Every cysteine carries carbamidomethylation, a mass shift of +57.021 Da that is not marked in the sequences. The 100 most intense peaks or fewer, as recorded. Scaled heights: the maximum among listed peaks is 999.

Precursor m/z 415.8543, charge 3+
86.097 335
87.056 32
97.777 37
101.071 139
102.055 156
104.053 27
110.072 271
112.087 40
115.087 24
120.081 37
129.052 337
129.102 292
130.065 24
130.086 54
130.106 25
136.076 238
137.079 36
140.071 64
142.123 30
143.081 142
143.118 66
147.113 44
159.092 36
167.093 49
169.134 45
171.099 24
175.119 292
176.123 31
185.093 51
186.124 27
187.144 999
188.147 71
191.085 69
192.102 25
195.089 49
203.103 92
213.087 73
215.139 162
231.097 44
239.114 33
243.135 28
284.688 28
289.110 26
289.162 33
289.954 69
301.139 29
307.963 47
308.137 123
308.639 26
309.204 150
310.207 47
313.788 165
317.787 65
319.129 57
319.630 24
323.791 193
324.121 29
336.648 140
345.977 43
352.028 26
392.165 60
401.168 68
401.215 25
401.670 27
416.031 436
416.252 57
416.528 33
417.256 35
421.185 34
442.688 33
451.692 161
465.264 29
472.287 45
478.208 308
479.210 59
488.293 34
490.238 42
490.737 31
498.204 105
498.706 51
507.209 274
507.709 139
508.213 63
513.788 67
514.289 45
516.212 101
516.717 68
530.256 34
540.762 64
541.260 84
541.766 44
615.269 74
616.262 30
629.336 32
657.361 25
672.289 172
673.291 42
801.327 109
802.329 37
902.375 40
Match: TLETEGHGMDR
Confidence: high
Modified residues: none | Formula: C49H80N16O20S | Monoisotopic mass: 1244.5456 Da | Explained intensity: 51% | Bonds covered: 8 of 10 | From protein: Signal-induced proliferation-associated 1-like protein 1 (Sipa1l1, Q8C0T5) | Protein's organism: Mus musculus
Fragment matches: 86.10 -> Imm-L/I, 102.06 -> Imm-E, 104.05 -> Imm-M, 110.07 -> Imm-H, 112.09 -> Imm-R-NH3, 167.09 -> int(GH-CO), 175.12 -> y1, 176.12 -> y1 13C, 187.14 -> a2, 188.15 -> a2 13C, 195.09 -> int(GH), 215.14 -> b2, 231.10 -> y4-NH3++, 243.14 -> int(LE), 308.14 -> y5++, 308.64 -> y5++ 13C, 336.65 -> y6++, 392.17 -> y7-H2O++, 401.17 -> y7++, 401.67 -> y7++ 13C, 421.19 -> y3, 442.69 -> y8-H2O++, 451.69 -> y8++, 478.21 -> y4, 479.21 -> y4 13C, 507.21 -> y9-H2O++, 507.71 -> y9-H2O++ 13C, 508.21 -> y9-H2O++ 13C2, 516.21 -> y9++, 516.72 -> y9++ 13C, 615.27 -> y5, 672.29 -> y6, 673.29 -> y6 13C, 801.33 -> y7, 802.33 -> y7 13C, 902.38 -> y8

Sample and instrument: The biological material was derived from Mus musculus. Recorded for this sample: material: embryonic stem cells; genotype: Usp7 knockout; treatment: anti-USP7 immunoprecipitation; extract: USP7 immunoprecipitate. Digestion was done with trypsin. Which instrument? Q Exactive Plus.